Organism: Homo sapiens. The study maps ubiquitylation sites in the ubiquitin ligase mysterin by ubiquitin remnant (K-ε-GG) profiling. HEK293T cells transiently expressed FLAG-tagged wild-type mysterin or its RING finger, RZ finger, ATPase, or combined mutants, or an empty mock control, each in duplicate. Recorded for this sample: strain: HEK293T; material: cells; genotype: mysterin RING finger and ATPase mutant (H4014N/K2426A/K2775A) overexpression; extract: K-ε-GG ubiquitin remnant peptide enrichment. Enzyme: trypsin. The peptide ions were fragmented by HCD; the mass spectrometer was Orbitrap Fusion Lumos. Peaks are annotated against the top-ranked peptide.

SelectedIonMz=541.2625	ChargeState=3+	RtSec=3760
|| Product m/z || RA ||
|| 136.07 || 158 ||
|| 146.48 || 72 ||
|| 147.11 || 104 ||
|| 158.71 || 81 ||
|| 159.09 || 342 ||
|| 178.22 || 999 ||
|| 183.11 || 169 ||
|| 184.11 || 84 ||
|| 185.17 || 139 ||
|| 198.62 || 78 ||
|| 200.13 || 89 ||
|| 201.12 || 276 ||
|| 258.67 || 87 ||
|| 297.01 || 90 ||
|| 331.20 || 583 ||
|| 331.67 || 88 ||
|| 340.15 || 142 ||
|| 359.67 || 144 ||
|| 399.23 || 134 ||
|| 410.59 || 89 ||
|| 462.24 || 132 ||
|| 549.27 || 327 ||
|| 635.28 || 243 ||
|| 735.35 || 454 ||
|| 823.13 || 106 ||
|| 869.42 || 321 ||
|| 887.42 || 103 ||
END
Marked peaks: y3 at 331.20, y6 at 735.35, Imm-W at 159.09, y5 at 549.27, b7-H2O at 869.42, a2 at 201.12, y6-NH3 2+ at 359.67, b3-H2O at 340.15, y4 at 462.24, y1 at 147.11, b7 at 887.42
Putative peptide: EVEMK(gg)GVWSMPSK
Assignment confidence: good, 90%
PTMs: a diglycine remnant of ubiquitin on K5
Monoisotopic mass: 1620.7640 Da
Precursor mass error: +1.0 ppm
Explained intensity: 52%
Bond coverage: 5 of 12
Organism: Homo sapiens